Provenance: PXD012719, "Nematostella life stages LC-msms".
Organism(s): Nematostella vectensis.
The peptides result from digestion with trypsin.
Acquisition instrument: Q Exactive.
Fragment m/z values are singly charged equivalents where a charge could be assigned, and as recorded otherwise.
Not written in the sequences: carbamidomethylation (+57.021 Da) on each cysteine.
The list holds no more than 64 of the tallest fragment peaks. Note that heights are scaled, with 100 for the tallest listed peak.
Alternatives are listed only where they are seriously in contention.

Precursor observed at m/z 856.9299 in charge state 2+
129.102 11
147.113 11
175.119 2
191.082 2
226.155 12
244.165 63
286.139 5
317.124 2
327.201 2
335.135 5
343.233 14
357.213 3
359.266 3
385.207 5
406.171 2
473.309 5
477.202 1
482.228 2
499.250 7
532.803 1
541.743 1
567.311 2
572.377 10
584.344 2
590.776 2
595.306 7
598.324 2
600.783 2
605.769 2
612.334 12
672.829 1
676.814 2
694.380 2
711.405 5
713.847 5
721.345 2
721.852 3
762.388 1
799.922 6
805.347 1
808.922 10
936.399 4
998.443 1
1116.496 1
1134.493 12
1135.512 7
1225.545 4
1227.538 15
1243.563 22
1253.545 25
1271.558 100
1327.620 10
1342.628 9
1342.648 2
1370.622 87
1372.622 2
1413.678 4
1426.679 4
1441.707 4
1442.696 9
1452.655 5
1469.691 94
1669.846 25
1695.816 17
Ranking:
1) [Carbamyl]-FSGAAGDRMPTHVVPK	90%
Modifications: carbamylation on the N-terminus
Chemical formula: C74H117N23O22S
Error: -0.7 ppm
Matched intensity: 69%
Bond coverage: 12 of 15
Protein match: UMOD/GP2/OIT3-like D8C domain-containing protein (NEMVEDRAFT_v1g242253, A7S1S9)
Neutral mass: 1711.845 Da
Assignments: y1-H2O (129.10) | y1 (147.11) | b1 (191.08) | y2-H2O (226.16) | y2 (244.17) | b3-H2O (317.12) | b3 (335.14) | y3 (343.23) | b4 (406.17) | b5 (477.20) | y9²⁺ (532.80) | b13-H2O²⁺ (676.81) | b8 (805.35) | b9 (936.40) | b11-H2O (1116.50) | b11 (1134.49) | a12 (1243.56) | b12-H2O (1253.55) | b12 (1271.56) | a13 (1342.63) | b13 (1370.62) | b14-NH3 (1452.66) | b14 (1469.69)